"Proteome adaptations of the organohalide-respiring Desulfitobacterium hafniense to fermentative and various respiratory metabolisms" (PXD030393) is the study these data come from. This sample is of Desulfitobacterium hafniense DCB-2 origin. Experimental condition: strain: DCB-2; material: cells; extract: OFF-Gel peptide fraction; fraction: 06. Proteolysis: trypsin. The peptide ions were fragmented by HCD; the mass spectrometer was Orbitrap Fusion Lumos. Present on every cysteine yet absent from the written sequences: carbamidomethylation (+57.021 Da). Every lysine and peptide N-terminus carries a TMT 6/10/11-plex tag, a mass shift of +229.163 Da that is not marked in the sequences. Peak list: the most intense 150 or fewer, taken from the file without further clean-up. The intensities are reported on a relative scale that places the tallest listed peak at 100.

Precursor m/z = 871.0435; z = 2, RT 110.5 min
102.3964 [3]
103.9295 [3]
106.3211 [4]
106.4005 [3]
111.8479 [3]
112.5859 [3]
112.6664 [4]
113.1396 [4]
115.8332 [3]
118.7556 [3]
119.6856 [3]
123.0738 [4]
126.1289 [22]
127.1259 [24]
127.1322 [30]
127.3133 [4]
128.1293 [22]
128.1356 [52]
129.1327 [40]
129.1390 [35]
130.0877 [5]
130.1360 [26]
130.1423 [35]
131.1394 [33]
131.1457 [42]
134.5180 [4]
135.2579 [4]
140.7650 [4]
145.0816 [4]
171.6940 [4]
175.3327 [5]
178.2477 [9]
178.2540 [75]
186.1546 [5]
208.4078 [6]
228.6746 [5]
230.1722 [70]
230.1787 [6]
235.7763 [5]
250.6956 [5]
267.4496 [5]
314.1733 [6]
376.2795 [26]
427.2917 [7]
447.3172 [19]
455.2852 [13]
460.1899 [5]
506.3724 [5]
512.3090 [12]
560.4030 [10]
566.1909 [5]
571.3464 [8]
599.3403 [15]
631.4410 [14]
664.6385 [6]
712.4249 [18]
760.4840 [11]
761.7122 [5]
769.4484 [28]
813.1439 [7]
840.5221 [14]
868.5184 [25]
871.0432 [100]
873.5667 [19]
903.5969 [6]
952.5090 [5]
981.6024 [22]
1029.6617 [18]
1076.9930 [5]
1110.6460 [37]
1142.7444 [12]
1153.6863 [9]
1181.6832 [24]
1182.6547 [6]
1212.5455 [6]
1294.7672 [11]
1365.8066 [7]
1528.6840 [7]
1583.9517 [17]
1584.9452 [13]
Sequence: PQGSLGVLEALAK (confident)
Molecular formula: C73[13C]8H139N17[15N]2O22
Monoisotopic mass: 1740.0551 Da
Error: +9.9 ppm
Bonds covered: 11 of 12
Organism: Desulfitobacterium hafniense
Observed mass: 1740.072 Da
Annotation:
| m/z | ion |
|---|---|
| 871.0432 | p(2+) |
| 230.1722 | intact tag |
| 128.1356 | tag reporter |
| 131.1457 | tag reporter |
| 129.1327 | tag reporter |
| 1110.6460 | b9 |
| 130.1423 | tag reporter |
| 129.1390 | tag reporter |
| 131.1394 | tag reporter |
| 127.1322 | tag reporter |
| 769.4484 | b6 |
| 376.2795 | y1 |
| 130.1360 | tag reporter |
| 868.5184 | b7 |
| 1181.6832 | b10 |
| 127.1259 | tag reporter |
| 126.1289 | tag reporter |
| 128.1293 | tag reporter |
| 981.6024 | b8 |
| 447.3172 | y2 |
| 873.5667 | y6 |
| 712.4249 | b5 |
| 1029.6617 | y8 |
| 599.3403 | b4 |
| 631.4410 | y4 |
| 840.5221 | a7 |
| 455.2852 | b2 |
| 1142.7444 | y9 |
| 512.3090 | b3 |
| 1294.7672 | b11 |
| 760.4840 | y5 |
| 560.4030 | y3 |
| 1153.6863 | a10 |
| 571.3464 | a4 |
| 427.2917 | a2 |
| 1365.8066 | b12 |
| 314.1733 | internal-LEA |